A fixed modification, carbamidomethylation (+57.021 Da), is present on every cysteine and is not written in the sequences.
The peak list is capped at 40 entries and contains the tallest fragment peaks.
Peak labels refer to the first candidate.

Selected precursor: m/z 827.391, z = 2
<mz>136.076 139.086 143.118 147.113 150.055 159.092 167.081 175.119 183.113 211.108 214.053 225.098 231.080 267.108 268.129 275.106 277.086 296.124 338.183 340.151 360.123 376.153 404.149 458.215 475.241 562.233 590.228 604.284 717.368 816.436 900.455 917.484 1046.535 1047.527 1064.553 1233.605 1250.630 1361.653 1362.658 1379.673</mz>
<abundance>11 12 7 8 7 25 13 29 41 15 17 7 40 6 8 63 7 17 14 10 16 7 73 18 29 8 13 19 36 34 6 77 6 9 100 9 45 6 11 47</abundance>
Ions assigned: y1 +R = 175.119, y2 +Y = 338.183, y3 +H = 475.241, y4 +E = 604.284, y5 +L = 717.368, y6 +V = 816.436, y7 +T = 917.484, y8 +F = 1064.553, y9 +W = 1250.630, y10 +E = 1379.673, b2 +[+42.0106]-TM = 275.106, b3 +E = 404.149, b4 +W = 590.228, y3-NH3 = 458.215, y7-NH3 = 900.455, y8-H2O = 1046.535, y8-NH3 = 1047.527, y9-NH3 = 1233.605, y10-H2O = 1361.653, y10-NH3 = 1362.658, a3 = 376.153, a4 = 562.233, int. EH = 267.108, imm Y = 136.076, imm W = 159.092
Best hit: [+42.0106]-TMEWFTVLEHYR [confident]
PTMs: acetylation on the N-terminus | Elemental formula: C77H108N18O21S | Monoisotopic mass: 1652.7657 Da | Backbone bonds with an ion: 10 of 11 | From protein: Myosin-binding protein C, cardiac-type (MYBPC3, Q14896) | Residues: 1109-1120 | Organism: Homo sapiens | Precursor neutral mass: 1652.767 Da | Order not shown by the fragments: T1-M2

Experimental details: Material from Homo sapiens was analysed. Digested with trypsin. Dissociation method: HCD.